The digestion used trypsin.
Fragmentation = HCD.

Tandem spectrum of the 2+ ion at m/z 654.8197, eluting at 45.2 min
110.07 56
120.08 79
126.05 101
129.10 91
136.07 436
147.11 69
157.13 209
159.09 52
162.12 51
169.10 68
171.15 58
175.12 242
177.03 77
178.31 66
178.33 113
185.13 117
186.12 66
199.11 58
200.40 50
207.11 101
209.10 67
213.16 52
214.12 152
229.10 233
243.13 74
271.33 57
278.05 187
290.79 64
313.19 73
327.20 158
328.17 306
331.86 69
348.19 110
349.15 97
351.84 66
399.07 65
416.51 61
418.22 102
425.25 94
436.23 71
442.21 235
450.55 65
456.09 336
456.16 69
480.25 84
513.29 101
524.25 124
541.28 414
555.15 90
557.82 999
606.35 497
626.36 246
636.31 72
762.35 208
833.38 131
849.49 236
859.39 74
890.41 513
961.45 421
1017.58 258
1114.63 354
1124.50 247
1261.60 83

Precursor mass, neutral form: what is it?
(m/z − 1.00728) × 2 = 1307.625 Da.

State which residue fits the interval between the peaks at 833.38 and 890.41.
The spacing of 57.03 matches glycine (G), whose residue mass is 57.02.

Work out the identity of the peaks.
y1 at 175.12, y6 at 762.35, y7 at 833.38, y8 at 890.41, y9 at 961.45, y10 at 1124.50, b2 at 185.13, b3 at 348.19, a2 at 157.13, imm Y at 136.07, imm W at 159.09

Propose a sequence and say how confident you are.
ALYAGAGWQTDR
Confidence in the match: very strong, 99%

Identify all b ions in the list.
b2 and b3.

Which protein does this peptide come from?
FGENESH: predicted gene_4.131 protein (FGENESH: predicted gene_4.131, A0A0K3C9Q9, Rhodotorula toruloides), residues 280 to 291; number of other genes with the same peptide: 2.